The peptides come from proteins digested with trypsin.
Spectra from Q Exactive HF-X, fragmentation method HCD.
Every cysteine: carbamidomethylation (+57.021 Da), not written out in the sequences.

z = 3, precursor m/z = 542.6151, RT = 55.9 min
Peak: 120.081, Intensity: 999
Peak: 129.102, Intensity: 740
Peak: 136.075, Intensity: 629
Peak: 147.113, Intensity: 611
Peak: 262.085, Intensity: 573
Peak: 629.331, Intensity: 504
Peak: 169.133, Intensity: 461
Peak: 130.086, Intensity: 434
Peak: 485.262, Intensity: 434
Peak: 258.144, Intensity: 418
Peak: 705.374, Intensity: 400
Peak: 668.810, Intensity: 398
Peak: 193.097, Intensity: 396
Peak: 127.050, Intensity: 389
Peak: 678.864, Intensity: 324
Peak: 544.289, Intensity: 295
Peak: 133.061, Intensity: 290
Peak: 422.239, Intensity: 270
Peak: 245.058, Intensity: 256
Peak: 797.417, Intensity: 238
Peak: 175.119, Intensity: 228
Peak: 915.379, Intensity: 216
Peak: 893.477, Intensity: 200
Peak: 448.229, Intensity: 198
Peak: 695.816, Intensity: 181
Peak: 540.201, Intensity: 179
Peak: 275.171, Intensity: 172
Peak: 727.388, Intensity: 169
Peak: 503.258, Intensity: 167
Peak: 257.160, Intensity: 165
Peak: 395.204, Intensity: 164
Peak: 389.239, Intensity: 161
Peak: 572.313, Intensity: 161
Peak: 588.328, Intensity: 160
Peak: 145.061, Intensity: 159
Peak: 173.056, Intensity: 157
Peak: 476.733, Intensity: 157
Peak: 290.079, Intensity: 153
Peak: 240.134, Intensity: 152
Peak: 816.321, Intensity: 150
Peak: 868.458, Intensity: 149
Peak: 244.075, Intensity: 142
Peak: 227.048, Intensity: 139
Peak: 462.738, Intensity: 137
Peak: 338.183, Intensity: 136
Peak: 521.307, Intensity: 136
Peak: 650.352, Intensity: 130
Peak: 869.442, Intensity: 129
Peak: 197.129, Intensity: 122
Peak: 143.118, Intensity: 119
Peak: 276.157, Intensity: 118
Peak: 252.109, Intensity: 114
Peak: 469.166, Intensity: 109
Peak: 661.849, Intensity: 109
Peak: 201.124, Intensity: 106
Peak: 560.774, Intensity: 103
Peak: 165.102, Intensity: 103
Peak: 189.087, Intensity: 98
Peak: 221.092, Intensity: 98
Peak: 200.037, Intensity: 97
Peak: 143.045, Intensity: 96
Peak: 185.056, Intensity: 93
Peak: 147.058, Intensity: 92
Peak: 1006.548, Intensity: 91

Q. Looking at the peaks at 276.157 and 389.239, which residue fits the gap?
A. The match is leucine or isoleucine (L/I): gap 113.082, residue mass 113.084.

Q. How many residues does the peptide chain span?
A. 15 amino acid residues.

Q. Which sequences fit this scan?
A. GDPVGGHINNYLLEK
Confidence: confident, 99%

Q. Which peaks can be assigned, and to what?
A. 129.102 is y1-H2O; 130.086 is y1-NH3; 136.075 is immonium Y; 145.061 is a2; 147.113 is y1; 173.056 is b2; 252.109 is internal GGH; 258.144 is y2-H2O; 276.157 is y2; 389.239 is y3; 448.229 is internal PVGGH; 485.262 is y13+++; 572.313 is y9++; 629.331 is y11++; 678.864 is y12++; 727.388 is y13++; 893.477 is y7; 1006.548 is y8